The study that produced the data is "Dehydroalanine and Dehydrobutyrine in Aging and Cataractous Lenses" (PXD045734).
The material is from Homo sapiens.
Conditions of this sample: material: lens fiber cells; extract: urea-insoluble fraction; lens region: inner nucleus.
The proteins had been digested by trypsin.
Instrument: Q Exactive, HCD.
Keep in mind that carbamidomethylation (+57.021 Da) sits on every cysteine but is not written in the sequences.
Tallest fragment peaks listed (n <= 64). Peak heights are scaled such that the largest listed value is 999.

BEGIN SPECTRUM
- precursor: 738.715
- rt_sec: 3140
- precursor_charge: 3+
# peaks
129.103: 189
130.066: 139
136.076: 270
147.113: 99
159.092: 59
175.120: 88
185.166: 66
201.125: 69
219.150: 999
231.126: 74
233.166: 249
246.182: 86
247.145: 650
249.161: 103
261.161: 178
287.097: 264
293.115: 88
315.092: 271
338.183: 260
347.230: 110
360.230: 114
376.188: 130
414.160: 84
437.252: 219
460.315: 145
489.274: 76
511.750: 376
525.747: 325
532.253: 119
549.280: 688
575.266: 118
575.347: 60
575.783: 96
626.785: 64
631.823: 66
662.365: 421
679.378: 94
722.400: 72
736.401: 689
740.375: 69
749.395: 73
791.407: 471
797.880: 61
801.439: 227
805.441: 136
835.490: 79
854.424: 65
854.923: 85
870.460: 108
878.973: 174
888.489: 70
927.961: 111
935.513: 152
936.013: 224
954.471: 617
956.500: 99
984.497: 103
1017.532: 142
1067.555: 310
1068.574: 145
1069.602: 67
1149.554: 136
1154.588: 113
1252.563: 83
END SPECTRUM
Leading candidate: FVIFLDVKHFS[Phospho]PEDLTVK
ID confidence: confident, 98%
Alternative assignments: none close
Mods: phosphorylation on S11; Calculated monoisotopic mass: 2213.1174 Da; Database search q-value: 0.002; Taxon: Homo sapiens
Fragment annotation: 147.113 (y(1)), 246.182 (y(2)), 347.230 (y(3)), 460.315 (y(4)), 575.347 (y(5)), 801.439 (y(7)), 1252.563 (y(10)), 626.785 (y(10)++), 740.375 (y(12)++), 797.880 (y(13)++), 854.424 (y(14)++), 927.961 (y(15)++), 984.497 (y(16)++), 247.145 (b(2)), 360.230 (b(3)), 129.103 (y(1)-H2O), 870.460 (y(8)-H3PO4), 1017.532 (y(9)-H3PO4), 1154.588 (y(10)-H3PO4), 805.441 (y(14)-H3PO4++), 878.973 (y(15)-H3PO4++), 935.513 (y(16)-H3PO4++), 219.150 (a(2)), 376.188 (int. FLD), 489.274 (int. IFLD), 854.923 (y(14)++ 13C), 936.013 (y(16)-H3PO4++ 13C)